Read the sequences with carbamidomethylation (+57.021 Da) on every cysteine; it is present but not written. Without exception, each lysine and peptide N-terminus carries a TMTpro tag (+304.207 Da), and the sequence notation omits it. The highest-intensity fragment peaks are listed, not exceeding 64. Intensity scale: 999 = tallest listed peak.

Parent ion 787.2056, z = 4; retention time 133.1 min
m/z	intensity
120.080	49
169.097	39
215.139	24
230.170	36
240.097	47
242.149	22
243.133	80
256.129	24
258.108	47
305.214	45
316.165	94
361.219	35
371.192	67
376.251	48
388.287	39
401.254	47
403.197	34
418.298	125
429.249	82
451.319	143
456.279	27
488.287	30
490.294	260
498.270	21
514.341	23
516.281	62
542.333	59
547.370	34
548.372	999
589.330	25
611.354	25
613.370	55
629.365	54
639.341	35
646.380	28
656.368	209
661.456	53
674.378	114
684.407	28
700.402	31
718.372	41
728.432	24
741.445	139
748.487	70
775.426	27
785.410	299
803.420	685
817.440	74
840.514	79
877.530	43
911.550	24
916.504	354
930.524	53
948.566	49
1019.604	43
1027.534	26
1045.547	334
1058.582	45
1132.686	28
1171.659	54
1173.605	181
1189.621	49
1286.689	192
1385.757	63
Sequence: ANPSELEQIVLSPAFILAAESLPK (secure, 99%)
PTMs: only the fixed ones | Chemical formula: C132[13C]14H239N29[15N]4O42 | Theoretical neutral mass: 3144.7931 Da | Error: +0.0 ppm | Matched intensity: 80% | From protein: Collagen alpha-3(VI) chain (Col6a3, E9PWQ3) | Location: 977-1000 | Taxon: Mus musculus
Fragment annotation: 120.080 is F immonium, 169.097 is int. PA, 215.139 is int. EL-28, 240.097 is int. EQ-18, 242.149 is int. QI, 243.133 is int. EL, 256.129 is int. SPA, 258.108 is int. EQ, 305.214 is intact tag, 316.165 is int. PAF, 371.192 is int. LEQ, 376.251 is b1, 403.197 is int. SPAF, 429.249 is int. PAFI, 451.319 is y1, 490.294 is b2, 542.333 is int. PAFIL, 548.372 is y2, 613.370 is int. PAFILA, 646.380 is a4, 656.368 is b4-18, 661.456 is y3, 674.378 is b4, 748.487 is y4, 775.426 is a5, 785.410 is b5-18, 803.420 is b5, 877.530 is y5, 916.504 is b6, 948.566 is y6, 1019.604 is y7, 1027.534 is b7-18, 1045.547 is b7, 1132.686 is y8, 1173.605 is b8, 1286.689 is b9, 1385.757 is b10

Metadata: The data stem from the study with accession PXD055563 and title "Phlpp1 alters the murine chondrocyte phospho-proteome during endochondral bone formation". Species sampled: Mus musculus. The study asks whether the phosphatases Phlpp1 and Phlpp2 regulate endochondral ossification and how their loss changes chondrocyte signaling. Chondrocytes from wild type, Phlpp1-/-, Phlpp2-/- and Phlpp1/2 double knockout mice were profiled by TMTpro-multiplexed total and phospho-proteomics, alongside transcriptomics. Experimental condition: material: chondrocytes; extract: total protein (unenriched); fraction: 01. Proteins were subjected to digestion with trypsin. Run on Orbitrap Fusion Lumos.